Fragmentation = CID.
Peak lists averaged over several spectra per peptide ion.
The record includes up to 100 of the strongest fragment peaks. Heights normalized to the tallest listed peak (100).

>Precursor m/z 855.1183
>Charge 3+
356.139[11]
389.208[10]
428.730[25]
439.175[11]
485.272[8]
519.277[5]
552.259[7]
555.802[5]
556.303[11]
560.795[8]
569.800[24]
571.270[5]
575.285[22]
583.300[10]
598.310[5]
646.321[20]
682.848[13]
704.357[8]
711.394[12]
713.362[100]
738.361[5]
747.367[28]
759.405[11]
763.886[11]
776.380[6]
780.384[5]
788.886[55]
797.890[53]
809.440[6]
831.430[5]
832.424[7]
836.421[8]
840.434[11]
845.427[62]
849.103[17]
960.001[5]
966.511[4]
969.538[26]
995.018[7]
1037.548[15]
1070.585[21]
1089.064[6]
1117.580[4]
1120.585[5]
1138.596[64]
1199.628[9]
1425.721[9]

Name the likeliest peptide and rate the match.
ISEGPVKPASATPEETLPLAWVDR
Match confidence: 0.99

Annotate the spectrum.
356.139: internal PEE
389.208: y(3)
428.730: y(7)++
485.272: y(8)++
519.277: b(11)++
560.795: b(12)-H2O++
569.800: b(12)++
575.285: y(4)
583.300: b(6)
646.321: y(5)
682.848: b(14)++
704.357: y(12)-H2O++
711.394: b(7)
713.362: y(12)++
738.361: b(15)-H2O++
747.367: b(15)++
759.405: y(6)
763.886: y(13)++
788.886: b(16)-H2O++
797.890: b(16)++
845.427: b(17)-H2O++
849.103: prec-H2O+++
966.511: b(10)
969.538: y(8)
995.018: b(20)++
1037.548: b(11)
1070.585: y(9)
1089.064: y(20)++
1117.580: y(21)++
1120.585: b(12)-H2O
1138.596: b(12)
1199.628: y(10)
1425.721: y(12)

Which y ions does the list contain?
y3, y4, y5, y6, y7, y8, y9, y10, y12, y13, y20 and y21.

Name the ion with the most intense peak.
Identity of m/z 713.362: y(12)++ - the last 12 residues (PEETLPLAWVDR), charge 2+.